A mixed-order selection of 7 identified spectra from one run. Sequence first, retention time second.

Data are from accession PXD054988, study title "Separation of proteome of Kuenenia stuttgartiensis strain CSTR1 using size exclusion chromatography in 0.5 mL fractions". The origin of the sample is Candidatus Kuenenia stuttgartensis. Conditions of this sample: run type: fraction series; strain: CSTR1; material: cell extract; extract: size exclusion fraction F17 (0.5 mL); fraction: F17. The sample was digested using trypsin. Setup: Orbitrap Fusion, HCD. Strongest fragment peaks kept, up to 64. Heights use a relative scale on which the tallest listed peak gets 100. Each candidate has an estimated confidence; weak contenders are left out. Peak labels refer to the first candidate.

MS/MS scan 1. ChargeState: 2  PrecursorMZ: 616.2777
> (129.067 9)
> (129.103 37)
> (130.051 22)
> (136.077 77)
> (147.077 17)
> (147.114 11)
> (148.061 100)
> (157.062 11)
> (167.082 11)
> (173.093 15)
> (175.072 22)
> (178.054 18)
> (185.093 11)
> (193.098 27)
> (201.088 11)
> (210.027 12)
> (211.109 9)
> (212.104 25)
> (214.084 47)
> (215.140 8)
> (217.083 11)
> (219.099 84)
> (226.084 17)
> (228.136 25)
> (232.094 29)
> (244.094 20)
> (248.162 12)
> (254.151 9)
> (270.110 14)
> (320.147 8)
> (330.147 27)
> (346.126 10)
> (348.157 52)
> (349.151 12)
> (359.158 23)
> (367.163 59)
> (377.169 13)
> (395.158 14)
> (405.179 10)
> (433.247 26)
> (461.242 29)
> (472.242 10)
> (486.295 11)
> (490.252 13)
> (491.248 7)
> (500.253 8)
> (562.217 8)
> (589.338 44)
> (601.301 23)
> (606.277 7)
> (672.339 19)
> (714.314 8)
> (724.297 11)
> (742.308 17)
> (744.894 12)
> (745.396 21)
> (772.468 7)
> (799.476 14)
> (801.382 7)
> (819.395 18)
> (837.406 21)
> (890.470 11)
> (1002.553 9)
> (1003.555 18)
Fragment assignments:
y1 +E 148.061
y2 +A 219.099
y3 +T 320.147
y4 +G 377.169
y5 +I 490.252
y8 +PSY 837.406
b2 +SS 175.072
b3 +G 232.094
b4 +Y 395.158
b7 +PSY 742.308
y1-H2O 130.051
y2-H2O 201.088
y4-H2O 359.158
y5-H2O 472.242
y8-H2O 819.395
b2-H2O 157.062
b3-H2O 214.084
b7-H2O 724.297
a2 147.077
a4 367.163
a7 714.314
internal PS-H2O 167.082
internal TA 173.093
internal PS 185.093
internal YPS-H2O 330.147
internal YPS 348.157
internal SGYP 405.179
internal PSYI 461.242
imm. Y 136.077
Potential peptides:
1. SSGYPSYIGTAE | almost certain
RT: 23.3 min

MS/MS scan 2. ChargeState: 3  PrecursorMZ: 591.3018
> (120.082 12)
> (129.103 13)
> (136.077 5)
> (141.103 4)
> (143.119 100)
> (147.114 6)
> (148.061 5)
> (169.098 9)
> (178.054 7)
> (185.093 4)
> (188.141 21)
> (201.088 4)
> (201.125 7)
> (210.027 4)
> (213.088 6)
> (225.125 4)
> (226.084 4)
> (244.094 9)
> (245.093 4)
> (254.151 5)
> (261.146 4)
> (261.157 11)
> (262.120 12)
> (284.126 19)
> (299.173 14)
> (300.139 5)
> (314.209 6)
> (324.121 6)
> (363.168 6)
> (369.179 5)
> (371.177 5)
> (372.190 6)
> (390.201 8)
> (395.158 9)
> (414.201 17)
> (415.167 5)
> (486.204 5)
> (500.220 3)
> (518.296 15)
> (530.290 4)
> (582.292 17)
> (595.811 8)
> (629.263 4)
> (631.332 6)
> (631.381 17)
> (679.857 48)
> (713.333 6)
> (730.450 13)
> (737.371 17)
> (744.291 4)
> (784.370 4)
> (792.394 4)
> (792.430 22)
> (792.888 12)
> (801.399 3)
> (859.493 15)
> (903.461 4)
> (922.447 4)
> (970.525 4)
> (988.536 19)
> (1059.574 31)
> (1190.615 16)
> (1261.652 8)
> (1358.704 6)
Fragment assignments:
y1 +K 147.114
y2 +N 261.157
y3 +E 390.201
y4 +K 518.296
y5 +L 631.381
y6 +V 730.450
y7 +E 859.493
y8 +E 988.536
y9 +A 1059.574
y9^2 530.290
y10 +M 1190.615
y10^2 595.811
y11 +A 1261.652
y11^2 631.332
y12 +P 1358.704
y12^2 679.857
y13^2 +D 737.371
y14^2 +Q 801.399
b2 +[+57.0215]-IQ 299.173
b3 +D 414.201
b5 +PA 582.292
b6 +M 713.333
b7 +A 784.370
y1-H2O 129.103
y3-H2O 372.190
y8-H2O 970.525
y14-H2O^2 792.394
y14-NH3^2 792.888
a1 143.119
internal PA-CO 141.103
internal PA 169.098
internal DP-CO 185.093
internal AE 201.088
internal DP 213.088
internal QD 244.094
internal DPA 284.126
internal PAM 300.139
internal PAMA 371.177
internal DPAM 415.167
internal PAMAE 500.220
internal PAMAEE 629.263
Potential peptides:
1. [+57.0215]-IQDPAMAEEVLKENK | highly likely
RT: 21.9 min

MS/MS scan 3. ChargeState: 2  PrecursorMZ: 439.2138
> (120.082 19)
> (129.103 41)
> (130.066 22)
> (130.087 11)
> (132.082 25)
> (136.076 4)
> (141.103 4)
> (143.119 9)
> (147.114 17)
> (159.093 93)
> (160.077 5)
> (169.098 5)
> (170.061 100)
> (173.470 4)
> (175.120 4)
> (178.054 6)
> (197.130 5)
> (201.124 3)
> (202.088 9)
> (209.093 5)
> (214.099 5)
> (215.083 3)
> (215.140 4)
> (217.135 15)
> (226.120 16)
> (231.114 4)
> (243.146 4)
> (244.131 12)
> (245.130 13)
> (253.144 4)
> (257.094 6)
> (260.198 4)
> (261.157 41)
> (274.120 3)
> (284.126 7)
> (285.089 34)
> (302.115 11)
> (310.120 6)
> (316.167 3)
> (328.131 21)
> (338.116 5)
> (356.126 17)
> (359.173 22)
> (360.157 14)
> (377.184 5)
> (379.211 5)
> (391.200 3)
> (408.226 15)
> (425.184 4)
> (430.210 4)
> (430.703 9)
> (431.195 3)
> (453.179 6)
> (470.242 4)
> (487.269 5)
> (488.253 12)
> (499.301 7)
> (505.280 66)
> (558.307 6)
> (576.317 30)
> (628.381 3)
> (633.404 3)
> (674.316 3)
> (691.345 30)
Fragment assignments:
y1 +K 147.114
y2 +N 261.157
y3 +F 408.226
y4 +P 505.280
y4^2 253.144
y5 +A 576.317
y6 +D 691.345
b2 +WD 302.115
y1-H2O 129.103
y1-NH3 130.087
y2-H2O 243.146
y2-NH3 244.131
y3-NH3 391.200
y4-H2O 487.269
y4-NH3 488.253
y6-NH3 674.316
a2 274.120
precursor-H2O^2 430.210
precursor-NH3^2 430.703
internal AP-CO 141.103
internal AP 169.098
internal PF-CO 217.135
internal PF 245.130
internal DAP 284.126
internal APF 316.167
internal PFN 359.173
internal DAPF 431.195
imm. F 120.082
imm. W 159.093
Potential peptides:
1. WDAPFNK | almost certain
RT: 21.1 min

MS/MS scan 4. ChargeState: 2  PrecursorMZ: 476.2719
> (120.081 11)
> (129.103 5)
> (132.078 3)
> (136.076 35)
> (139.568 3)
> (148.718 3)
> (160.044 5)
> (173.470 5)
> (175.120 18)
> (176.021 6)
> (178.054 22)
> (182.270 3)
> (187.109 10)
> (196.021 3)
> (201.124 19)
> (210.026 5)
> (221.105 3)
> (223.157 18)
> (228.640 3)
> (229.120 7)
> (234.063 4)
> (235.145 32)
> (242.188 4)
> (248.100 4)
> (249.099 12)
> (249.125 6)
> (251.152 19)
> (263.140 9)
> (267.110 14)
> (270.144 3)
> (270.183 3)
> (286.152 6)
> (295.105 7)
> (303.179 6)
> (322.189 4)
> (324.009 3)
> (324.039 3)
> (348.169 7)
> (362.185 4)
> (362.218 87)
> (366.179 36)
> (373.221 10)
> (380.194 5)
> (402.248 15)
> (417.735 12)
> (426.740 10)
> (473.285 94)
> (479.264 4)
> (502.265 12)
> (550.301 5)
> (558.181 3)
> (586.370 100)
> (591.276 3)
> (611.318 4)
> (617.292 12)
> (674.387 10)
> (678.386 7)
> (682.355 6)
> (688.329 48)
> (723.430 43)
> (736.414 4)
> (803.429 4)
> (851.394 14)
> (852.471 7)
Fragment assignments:
y1 +R 175.120
y2 +Q 303.179
y3 +V 402.248
y4 +A 473.285
y5 +L 586.370
y6 +H 723.430
y6^2 362.218
y7 +E 852.471
y7^2 426.740
b2 +VE 229.120
b3 +H 366.179
b4 +L 479.264
b5 +A 550.301
y2-NH3 286.152
y7-H2O^2 417.735
b3-H2O 348.169
a2 201.124
internal HL-CO 223.157
internal EH-H2O 249.099
internal HL 251.152
internal EH 267.110
internal HLA 322.189
internal EHL-H2O 362.185
internal EHL 380.194
Potential peptides:
1. VEHLAVQR | almost certain
RT: 13.9 min

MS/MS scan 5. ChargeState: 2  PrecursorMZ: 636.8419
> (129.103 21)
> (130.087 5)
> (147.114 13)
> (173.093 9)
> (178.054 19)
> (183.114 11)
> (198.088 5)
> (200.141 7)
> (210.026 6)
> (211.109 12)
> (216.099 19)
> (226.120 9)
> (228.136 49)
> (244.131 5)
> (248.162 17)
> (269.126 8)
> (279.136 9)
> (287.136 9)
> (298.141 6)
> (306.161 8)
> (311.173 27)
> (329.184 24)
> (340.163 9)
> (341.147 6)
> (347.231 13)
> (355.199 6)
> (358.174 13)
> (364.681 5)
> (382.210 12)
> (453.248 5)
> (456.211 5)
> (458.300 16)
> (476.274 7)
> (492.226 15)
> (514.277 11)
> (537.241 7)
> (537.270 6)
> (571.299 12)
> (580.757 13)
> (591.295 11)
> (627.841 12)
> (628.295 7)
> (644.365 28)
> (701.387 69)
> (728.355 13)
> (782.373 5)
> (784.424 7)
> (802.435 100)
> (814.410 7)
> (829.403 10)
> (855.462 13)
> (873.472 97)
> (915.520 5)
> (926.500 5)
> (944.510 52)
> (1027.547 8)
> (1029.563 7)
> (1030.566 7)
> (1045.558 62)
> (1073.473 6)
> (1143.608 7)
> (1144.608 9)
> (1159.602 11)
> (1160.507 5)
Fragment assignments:
y1 +K 147.114
y3 +TV 347.231
y4 +E 476.274
y6 +PA 644.365
y7 +G 701.387
y8 +T 802.435
y9 +A 873.472
y10 +A 944.510
y11 +T 1045.558
y12 +N 1159.602
b2 +IN 228.136
b3 +T 329.184
y1-H2O 129.103
y1-NH3 130.087
y8-H2O 784.424
y9-H2O 855.462
y10-H2O 926.500
y11-H2O 1027.547
y11-H2O^2 514.277
y12-H2O^2 571.299
b2-NH3 211.109
b3-H2O 311.173
b4-H2O 382.210
b5-H2O 453.248
a2 200.141
precursor-H2O^2 627.841
internal TA 173.093
internal NT-H2O 198.088
internal NT 216.099
internal GPA 226.120
internal TAA 244.131
internal NTA-H2O 269.126
internal NTA 287.136
internal PAE 298.141
internal NTAA 358.174
Potential peptides:
1. INTAATGPAETVK | almost certain
RT: 15.4 min

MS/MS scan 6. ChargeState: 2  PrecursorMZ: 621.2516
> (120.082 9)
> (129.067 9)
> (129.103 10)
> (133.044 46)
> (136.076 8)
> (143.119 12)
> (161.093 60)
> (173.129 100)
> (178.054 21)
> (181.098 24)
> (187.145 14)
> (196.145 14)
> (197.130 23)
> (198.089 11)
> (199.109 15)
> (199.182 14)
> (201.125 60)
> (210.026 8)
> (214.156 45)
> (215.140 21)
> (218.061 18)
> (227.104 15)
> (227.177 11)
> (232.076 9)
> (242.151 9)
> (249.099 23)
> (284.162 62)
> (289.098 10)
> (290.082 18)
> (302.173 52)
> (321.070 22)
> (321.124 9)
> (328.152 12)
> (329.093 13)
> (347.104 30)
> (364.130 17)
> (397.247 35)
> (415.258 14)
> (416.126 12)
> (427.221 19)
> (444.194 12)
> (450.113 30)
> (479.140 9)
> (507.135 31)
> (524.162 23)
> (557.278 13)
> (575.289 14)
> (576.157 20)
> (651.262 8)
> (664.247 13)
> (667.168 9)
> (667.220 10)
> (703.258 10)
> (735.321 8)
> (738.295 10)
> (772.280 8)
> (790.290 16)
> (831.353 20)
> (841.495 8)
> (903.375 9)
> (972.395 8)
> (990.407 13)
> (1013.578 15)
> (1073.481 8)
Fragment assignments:
y2 +AA 161.093
y3 +C[+57.0215] 321.124
y6 +C[+57.0215]EG 667.220
b2 +SI 201.125
b3 +T 302.173
b4 +L 415.258
b5 +C[+57.0215] 575.289
b6 +C[+57.0215] 735.321
b3-H2O 284.162
b4-H2O 397.247
b5-H2O 557.278
b8-H2O 903.375
a2 173.129
internal GC[+57.0215]A 289.098
internal C[+57.0215]EG-H2O 329.093
internal C[+57.0215]EG 347.104
internal C[+57.0215]C[+57.0215]E 450.113
internal C[+57.0215]C[+57.0215]EG 507.135
imm. C(cam) 133.044
Potential peptides:
1. SITLC[+57.0215]C[+57.0215]EGC[+57.0215]AA | almost certain
RT: 21.7 min

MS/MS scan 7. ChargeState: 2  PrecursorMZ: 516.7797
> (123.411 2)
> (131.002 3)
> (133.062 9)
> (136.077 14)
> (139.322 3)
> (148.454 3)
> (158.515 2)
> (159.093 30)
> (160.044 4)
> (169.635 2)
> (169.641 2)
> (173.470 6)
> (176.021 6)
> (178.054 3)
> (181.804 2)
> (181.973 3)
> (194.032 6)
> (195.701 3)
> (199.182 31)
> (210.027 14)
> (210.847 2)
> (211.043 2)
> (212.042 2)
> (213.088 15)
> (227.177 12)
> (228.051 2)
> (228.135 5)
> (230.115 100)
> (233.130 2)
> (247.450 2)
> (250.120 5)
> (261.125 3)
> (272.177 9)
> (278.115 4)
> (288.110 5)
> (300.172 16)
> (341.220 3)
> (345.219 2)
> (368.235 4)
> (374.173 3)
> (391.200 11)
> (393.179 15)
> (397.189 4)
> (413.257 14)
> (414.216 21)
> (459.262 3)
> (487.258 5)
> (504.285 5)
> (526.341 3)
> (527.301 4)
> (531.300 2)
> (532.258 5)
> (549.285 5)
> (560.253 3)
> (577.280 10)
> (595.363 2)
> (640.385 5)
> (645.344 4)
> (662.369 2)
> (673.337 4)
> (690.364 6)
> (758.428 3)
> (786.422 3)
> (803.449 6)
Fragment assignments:
y1 +N 133.062
y2 +P 230.115
y3 +Y 393.179
b2 +IL 227.177
b3 +W 413.257
b4 +L 526.341
b5 +N 640.385
b6 +Y 803.449
y2-NH3 213.088
b6-NH3 786.422
a2 199.182
internal LN 228.135
internal YP-CO 233.130
internal NY-CO 250.120
internal YP 261.125
internal LW-CO 272.177
internal NY 278.115
internal LW 300.172
internal LNY 391.200
internal WLN 414.216
internal LWLN 527.301
internal WLNY 577.280
imm. Y 136.077
imm. W 159.093
Potential peptides:
1. ILWLNYPN | almost certain
RT: 33.3 min